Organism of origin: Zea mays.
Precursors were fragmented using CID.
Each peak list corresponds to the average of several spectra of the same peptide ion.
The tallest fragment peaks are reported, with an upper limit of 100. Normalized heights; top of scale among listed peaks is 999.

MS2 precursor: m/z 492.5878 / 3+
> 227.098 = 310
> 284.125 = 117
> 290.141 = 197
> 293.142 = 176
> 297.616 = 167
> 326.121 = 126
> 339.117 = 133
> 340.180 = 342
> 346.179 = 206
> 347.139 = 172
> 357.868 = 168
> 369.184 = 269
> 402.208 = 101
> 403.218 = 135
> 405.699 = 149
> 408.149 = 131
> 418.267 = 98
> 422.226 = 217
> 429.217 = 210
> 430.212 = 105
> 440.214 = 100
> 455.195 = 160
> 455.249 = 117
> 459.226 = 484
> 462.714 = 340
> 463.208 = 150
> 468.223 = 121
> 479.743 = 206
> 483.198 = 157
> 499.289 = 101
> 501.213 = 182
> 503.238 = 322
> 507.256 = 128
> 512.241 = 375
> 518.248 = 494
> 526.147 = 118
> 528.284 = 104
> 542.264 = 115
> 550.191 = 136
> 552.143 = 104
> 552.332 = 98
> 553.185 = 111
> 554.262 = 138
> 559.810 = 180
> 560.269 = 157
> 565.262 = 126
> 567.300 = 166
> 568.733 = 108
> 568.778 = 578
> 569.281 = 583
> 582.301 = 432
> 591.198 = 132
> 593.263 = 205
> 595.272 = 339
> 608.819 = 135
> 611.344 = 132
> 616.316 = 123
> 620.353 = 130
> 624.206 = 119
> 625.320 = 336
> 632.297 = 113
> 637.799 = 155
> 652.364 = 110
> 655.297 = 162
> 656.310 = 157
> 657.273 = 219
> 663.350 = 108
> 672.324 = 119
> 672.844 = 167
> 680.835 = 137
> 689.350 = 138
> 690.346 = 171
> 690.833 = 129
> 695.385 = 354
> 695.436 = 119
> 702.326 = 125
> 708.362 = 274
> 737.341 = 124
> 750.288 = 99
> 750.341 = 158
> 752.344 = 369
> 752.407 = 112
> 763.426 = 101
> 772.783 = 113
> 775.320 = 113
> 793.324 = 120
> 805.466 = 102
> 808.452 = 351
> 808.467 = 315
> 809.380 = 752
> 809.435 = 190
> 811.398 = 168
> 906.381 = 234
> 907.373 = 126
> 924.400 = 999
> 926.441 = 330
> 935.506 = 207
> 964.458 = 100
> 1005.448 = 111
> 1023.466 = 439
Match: PEILVDGPHDIDR (prob. 99%)
Elemental formula: C64H102N18O22
Explained intensity: 38%
Bonds covered: 10 of 12
Taxon: Zea mays
Fragment matches:
| m/z | ion |
|---|---|
| 227.10 | b2 |
| 290.14 | y2 |
| 340.18 | b3 |
| 403.22 | y3 |
| 479.74 | b9++ |
| 501.21 | y4-NH3 |
| 503.24 | y9-H2O++ |
| 512.24 | y9++ |
| 518.25 | y4 |
| 552.33 | b5 |
| 560.27 | y10-NH3++ |
| 568.78 | y10++ |
| 569.28 | y10++ isotope |
| 616.32 | y11-H2O++ |
| 625.32 | y11++ |
| 655.30 | y5 |
| 680.84 | y12-H2O++ |
| 752.34 | y6 |
| 809.38 | y7 |
| 906.38 | y8-H2O |
| 907.37 | y8-NH3 |
| 924.40 | y8 |
| 1005.45 | y9-H2O |
| 1023.47 | y9 |